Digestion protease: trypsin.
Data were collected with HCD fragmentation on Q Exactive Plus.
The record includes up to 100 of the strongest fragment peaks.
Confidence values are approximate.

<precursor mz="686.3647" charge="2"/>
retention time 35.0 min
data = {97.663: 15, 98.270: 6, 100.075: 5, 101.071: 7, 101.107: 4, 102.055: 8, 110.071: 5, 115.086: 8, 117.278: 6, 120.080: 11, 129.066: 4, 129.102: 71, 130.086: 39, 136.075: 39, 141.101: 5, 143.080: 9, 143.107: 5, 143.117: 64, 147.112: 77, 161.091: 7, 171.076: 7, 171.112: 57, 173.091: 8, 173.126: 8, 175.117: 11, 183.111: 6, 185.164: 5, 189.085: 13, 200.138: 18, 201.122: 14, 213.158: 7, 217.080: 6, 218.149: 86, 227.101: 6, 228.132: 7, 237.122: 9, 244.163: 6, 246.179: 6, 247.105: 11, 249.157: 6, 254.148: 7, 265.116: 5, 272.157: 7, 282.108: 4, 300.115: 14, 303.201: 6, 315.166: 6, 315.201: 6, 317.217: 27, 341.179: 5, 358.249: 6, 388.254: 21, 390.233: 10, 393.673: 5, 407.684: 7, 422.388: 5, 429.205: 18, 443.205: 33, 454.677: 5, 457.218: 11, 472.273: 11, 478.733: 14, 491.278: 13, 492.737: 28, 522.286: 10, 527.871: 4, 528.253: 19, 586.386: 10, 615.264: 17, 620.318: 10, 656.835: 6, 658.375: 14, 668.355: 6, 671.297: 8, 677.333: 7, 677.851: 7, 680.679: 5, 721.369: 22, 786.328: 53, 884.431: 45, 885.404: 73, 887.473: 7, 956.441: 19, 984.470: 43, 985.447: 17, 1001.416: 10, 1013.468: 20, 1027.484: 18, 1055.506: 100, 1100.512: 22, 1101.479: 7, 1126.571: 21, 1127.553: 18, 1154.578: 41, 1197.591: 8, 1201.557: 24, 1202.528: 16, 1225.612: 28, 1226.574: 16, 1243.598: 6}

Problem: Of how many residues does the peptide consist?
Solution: A total of 14 residues.

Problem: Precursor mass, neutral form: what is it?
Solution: Multiplying (m/z − 1.00728) by 2 gives a neutral mass of 1370.715 Da.

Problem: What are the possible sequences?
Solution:
#1 AAADRGEDVVAVAK (0.99)

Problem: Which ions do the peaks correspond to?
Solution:
b11: 1055.506
y2: 218.149
y1: 147.112
b9: 885.404
y1-H2O: 129.102
int VA-CO: 143.117
int VA: 171.112
b8: 786.328
b10: 984.470
b12: 1154.578
y1-NH3: 130.086
b9++: 443.205
b10++: 492.737
b13: 1225.612
y3: 317.217
y4: 388.254
b11++: 528.253
y2-H2O: 200.138
y2-NH3: 201.122
y10++: 522.286
y6: 586.386
b2: 143.080
immonium E: 102.055
a2: 115.086
prec-NH3++: 677.851
y9: 887.473
b8++: 393.673
immonium K: 101.107

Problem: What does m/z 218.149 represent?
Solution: You are looking at y2 at m/z 218.149, which corresponds to the last 2 residues (AK), charge 1+.

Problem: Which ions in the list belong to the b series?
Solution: b2, b8, b9, b10, b11, b12 and b13.

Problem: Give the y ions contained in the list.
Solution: y1, y2, y3, y4, y6, y9 and y10.